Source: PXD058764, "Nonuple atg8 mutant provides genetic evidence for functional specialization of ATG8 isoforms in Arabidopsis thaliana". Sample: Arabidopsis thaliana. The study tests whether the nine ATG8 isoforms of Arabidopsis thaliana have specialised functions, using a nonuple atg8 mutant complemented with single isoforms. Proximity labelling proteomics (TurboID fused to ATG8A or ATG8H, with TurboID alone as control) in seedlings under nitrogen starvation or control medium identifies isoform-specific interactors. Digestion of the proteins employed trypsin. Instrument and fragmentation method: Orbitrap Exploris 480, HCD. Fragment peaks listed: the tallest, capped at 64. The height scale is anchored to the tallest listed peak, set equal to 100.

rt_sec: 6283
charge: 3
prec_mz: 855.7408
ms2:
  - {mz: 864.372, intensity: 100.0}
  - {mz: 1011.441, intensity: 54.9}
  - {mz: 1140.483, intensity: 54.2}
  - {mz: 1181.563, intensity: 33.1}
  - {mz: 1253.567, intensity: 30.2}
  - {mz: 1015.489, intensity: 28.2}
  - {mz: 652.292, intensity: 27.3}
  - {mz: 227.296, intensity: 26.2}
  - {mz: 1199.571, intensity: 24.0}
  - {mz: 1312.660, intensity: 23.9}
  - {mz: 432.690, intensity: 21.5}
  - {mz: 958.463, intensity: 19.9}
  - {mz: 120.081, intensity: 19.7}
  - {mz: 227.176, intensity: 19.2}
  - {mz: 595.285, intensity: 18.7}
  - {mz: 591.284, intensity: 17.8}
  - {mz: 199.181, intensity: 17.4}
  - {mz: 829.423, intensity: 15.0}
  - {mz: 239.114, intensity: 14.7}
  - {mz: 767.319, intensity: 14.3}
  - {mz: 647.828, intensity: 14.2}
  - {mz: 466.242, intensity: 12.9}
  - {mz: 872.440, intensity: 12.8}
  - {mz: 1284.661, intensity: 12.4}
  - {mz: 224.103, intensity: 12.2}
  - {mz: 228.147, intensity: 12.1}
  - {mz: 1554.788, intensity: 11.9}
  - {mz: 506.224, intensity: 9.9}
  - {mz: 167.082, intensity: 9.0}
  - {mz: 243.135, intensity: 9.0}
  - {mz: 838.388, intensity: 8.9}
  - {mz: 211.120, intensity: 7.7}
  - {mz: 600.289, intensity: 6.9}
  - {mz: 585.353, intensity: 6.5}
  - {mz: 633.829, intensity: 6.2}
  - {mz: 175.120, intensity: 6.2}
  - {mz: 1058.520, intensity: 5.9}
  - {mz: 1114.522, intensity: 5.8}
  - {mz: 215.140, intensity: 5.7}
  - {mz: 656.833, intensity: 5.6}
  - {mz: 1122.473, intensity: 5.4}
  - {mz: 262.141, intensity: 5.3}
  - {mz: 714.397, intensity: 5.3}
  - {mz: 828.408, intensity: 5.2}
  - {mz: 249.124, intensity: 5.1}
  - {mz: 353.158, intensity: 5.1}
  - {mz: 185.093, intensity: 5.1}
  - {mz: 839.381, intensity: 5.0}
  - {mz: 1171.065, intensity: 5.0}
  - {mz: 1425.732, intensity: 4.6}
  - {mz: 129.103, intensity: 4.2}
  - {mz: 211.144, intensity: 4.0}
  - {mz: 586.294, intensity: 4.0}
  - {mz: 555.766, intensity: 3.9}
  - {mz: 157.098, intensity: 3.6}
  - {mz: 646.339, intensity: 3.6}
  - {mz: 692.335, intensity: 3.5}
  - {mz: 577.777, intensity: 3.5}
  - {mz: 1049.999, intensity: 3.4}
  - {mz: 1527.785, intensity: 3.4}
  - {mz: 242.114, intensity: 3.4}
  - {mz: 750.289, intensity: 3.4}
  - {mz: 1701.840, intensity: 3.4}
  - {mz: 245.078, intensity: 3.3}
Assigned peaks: 120.081 Imm-F; 157.098 internal-PS-CO; 167.082 internal-PS-H2O; 175.120 y1; 185.093 internal-PS; 199.181 internal-II-CO; 211.120 b2-NH3; 211.144 internal-PL; 215.140 internal-TI; 224.103 internal-GPS-H2O; 227.176 internal-II; 228.147 b2; 242.114 internal-GPS; 243.135 internal-IE; 245.078 internal-ED; 432.690 y7(2+); 506.224 y8(2+); 585.353 b5; 591.284 b11-H2O(2+); 600.289 b11(2+); 647.828 b12-H2O(2+); 652.292 y5; 656.833 b12(2+); 714.397 b6; 750.289 y6-NH3; 767.319 y6; 829.423 b7; 864.372 y7; 958.463 b8; 1011.441 y8; 1015.489 b9; 1122.473 y9-H2O; 1140.483 y9; 1181.563 b11-H2O; 1199.571 b11; 1253.567 y10; 1284.661 a12; 1312.660 b12; 1425.732 b13; 1554.788 b14; 1701.840 b15
Candidate: ARPLFEDEGPSIIEFPDNC(+45.99)TIR
Probability: 0.99
Formula: C112H173N29O36S2; Calculated monoisotopic mass: 2564.2039 Da; Intensity explained: 80%; Bonds covered: 14 of 21; Observed mass: 2564.201 Da; Stretches of unproven order: A1-R2, P3-F5, P10-S11, N18-I21